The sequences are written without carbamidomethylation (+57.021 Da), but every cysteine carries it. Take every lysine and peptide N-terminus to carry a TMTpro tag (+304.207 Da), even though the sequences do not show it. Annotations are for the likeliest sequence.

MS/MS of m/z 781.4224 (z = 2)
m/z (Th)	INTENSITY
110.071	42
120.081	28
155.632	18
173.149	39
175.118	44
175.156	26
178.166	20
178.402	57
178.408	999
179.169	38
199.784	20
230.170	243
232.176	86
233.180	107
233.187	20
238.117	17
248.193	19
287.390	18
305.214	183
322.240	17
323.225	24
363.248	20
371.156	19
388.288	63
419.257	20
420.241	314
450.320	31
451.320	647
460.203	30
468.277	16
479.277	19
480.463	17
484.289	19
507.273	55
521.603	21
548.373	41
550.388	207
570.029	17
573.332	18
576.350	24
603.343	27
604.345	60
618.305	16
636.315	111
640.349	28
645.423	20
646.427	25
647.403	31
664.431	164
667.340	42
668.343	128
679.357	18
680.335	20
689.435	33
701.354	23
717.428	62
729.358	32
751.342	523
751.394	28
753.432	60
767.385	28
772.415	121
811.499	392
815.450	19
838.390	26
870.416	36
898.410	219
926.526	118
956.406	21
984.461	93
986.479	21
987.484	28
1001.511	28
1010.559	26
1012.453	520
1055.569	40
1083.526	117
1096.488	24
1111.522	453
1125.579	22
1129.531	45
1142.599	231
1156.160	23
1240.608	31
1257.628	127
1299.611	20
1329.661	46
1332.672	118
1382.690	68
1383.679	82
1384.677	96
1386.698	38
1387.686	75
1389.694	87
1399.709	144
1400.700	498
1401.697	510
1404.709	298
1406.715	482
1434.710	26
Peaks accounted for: 120.081 [immonium F], 305.214 [intact tag], 420.241 [b1], 451.320 [y1], 479.277 [a2], 507.273 [b2], 550.388 [y2], 618.305 [b3-H2O], 636.315 [b3], 647.403 [y3-NH3], 664.431 [y3], 751.342 [b4], 772.415 [p-H2O 2+], 811.499 [y4], 870.416 [a5], 898.410 [b5], 926.526 [y5], 984.461 [a6], 1012.453 [b6], 1055.569 [y6], 1083.526 [a7], 1111.522 [b7], 1125.579 [y7-NH3], 1142.599 [y7]
First choice: DSEDFNVK
Reliability: 99%
Mods: only the fixed ones
Intensity explained: 44%
Protein match: tRNA pseudouridine(38/39) synthase (PUS3, Q9BZE2)
Protein positions: 141-148
Neutral mass: 1560.830 Da
Stretches of unproven order: none

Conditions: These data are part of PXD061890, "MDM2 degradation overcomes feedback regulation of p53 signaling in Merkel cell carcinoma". Species of origin: Homo sapiens. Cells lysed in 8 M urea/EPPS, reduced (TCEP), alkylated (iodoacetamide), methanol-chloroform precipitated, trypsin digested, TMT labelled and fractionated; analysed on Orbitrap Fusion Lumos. Proteins were cut into peptides with trypsin. The mass spectrometer used was Orbitrap Fusion Lumos, with HCD as the fragmentation method.